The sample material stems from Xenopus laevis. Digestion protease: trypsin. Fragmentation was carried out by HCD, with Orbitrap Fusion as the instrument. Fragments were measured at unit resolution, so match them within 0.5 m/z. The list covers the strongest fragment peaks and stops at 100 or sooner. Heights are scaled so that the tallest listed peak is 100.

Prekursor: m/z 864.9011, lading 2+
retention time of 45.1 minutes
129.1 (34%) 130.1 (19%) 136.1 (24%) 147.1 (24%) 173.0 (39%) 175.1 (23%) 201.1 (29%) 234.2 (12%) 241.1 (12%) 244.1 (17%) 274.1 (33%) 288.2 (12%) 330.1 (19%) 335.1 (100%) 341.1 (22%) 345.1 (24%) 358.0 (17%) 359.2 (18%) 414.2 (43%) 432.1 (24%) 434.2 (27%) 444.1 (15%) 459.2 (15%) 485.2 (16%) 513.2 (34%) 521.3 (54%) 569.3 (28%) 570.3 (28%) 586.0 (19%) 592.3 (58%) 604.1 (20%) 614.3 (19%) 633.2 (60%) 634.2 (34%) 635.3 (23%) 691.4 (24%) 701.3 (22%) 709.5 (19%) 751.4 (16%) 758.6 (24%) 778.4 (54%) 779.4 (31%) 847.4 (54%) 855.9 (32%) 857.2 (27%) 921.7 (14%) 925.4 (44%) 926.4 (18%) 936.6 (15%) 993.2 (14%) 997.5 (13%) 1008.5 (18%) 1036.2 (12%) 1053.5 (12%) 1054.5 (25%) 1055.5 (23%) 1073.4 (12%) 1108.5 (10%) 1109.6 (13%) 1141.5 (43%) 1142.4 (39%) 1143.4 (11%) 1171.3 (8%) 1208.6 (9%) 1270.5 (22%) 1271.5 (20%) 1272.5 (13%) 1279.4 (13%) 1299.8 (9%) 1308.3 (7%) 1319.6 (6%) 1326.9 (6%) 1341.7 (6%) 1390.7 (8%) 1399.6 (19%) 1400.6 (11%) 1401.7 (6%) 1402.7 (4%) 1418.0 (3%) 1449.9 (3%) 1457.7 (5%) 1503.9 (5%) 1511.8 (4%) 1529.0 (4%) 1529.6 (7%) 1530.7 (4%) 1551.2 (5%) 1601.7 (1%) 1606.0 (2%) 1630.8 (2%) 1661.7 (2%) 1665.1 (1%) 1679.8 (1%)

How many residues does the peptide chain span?
The peptide is 16 residues long.

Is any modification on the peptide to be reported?
No modification to report.

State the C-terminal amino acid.
Arginine (R)

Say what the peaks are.
173.0 [a2]; 175.1 [y1]; 201.1 [b2]; 288.2 [y2]; 330.1 [b3]; 341.1 [y3-H2O]; 359.2 [y3]; 459.2 [b4]; 691.4 [y7]; 778.4 [y8]; 779.4 [y8 13C]; 855.9 [p-H2O 2+]; 925.4 [y9]; 926.4 [y9 13C]; 1054.5 [y10]; 1141.5 [y11]; 1142.4 [y11 13C]; 1270.5 [y12]; 1271.5 [y12 13C]; 1399.6 [y13]; 1400.6 [y13 13C]

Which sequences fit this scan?
SLEEESEFSSGTSALR (confidence 99%)

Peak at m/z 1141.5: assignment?
It is y11 at m/z 1141.5: the last 11 residues (SEFSSGTSALR), charge 1+.

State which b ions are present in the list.
b2, b3 and b4.

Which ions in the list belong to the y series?
y1, y2, y3, y7, y8, y9, y10, y11, y12 and y13.